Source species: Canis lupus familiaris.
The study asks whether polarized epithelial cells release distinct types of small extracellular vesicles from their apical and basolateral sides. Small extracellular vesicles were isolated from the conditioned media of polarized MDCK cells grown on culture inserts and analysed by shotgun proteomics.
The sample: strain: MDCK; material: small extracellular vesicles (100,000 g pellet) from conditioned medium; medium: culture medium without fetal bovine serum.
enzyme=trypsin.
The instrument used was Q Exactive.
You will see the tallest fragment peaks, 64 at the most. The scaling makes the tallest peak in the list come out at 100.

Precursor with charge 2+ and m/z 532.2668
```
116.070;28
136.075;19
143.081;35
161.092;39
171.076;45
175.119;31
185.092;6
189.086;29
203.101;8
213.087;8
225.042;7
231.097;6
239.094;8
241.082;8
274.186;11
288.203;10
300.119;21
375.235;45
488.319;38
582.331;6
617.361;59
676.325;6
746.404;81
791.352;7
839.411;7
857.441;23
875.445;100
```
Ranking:
1. STEEELSIR (prob. 0.99)
Elemental formula: C43H74N12O19 | Precursor mass error: -0.3 ppm | Explained intensity: 79% | Bond coverage: 7 of 8 | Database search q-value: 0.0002 | Species: Canis lupus | Measured neutral mass: 1062.519 Da
Fragment ions: a2 (161.092); b2-H2O (171.076); y1 (175.119); b2 (189.086); internal TE-CO (203.101); internal TE-H2O (213.087); internal TE (231.097); y2 (288.203); b3-H2O (300.119); y3 (375.235); y4 (488.319); y5 (617.361); y6 (746.404); y7-H2O (857.441); y7 (875.445)